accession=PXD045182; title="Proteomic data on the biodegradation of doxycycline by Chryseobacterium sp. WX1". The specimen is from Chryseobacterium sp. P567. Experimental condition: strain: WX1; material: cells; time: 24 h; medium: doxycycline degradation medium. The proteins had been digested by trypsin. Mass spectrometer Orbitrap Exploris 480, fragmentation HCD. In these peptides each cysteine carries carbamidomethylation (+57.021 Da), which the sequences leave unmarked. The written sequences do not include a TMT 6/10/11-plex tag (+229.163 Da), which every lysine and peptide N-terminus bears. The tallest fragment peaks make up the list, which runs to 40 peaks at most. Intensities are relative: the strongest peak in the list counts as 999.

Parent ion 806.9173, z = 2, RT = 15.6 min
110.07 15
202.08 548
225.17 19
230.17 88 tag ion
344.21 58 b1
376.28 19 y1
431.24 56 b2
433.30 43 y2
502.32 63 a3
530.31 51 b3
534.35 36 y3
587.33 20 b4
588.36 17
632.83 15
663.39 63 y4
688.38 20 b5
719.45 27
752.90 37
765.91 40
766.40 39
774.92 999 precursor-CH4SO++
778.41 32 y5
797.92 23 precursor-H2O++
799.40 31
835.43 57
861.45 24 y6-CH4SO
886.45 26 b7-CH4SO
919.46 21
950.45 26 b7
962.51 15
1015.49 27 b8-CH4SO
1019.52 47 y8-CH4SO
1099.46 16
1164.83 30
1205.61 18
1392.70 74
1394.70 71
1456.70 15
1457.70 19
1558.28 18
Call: NSVGTM(ox)DETGK - secure
Mods: oxidation on M6
Theoretical neutral mass: 1611.8180 Da
Precursor mass error: +1.3 ppm
Intensity explained: 60%
Cleavages seen: 10 of 10
Observed mass: 1611.820 Da
Stretches of unproven order: none